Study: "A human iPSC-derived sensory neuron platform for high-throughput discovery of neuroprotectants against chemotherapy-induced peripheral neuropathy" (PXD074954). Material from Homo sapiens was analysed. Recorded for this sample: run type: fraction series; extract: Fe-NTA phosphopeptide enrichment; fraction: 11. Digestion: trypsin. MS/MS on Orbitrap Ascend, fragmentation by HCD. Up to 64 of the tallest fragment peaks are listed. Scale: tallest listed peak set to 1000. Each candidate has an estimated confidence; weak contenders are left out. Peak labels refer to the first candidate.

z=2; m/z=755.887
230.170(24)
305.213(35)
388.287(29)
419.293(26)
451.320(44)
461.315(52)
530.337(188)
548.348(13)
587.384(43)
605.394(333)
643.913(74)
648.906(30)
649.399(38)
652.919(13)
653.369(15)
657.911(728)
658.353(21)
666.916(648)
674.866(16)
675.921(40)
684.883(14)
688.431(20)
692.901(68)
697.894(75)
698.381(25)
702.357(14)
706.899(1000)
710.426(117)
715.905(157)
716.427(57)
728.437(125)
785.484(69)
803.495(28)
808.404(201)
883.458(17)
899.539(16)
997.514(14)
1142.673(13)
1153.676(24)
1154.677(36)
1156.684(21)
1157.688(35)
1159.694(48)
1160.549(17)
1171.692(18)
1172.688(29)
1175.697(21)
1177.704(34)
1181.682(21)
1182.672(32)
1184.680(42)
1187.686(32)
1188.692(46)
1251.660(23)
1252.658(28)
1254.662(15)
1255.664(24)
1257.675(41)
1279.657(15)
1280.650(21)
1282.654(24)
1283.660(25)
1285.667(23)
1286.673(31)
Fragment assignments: 451.320 -> y1; 605.394 -> y3; 883.458 -> y5; 461.315 -> b1; 587.384 -> y3-H2O; 688.431 -> y4-H3PO4; 785.484 -> y5-H3PO4; 530.337 -> b2-H3PO4; 808.404 -> b4-H3PO4; 706.899 -> precursor-H3PO4 2+; 305.213 -> tag ion
Proposed peptides:
1) [TMTpro]-RS[Phospho]PT[Phospho]PGK[TMTpro]	99%
Elemental formula: C47[13C]14H107N13[15N]4O22P2
Share of listed intensity explained: 39%
Bonds covered: 4 of 6
From protein: Microtubule-associated protein 1A (MAP1A, P78559)
Order not fixed by the main ion series: P3-T4, P5-G6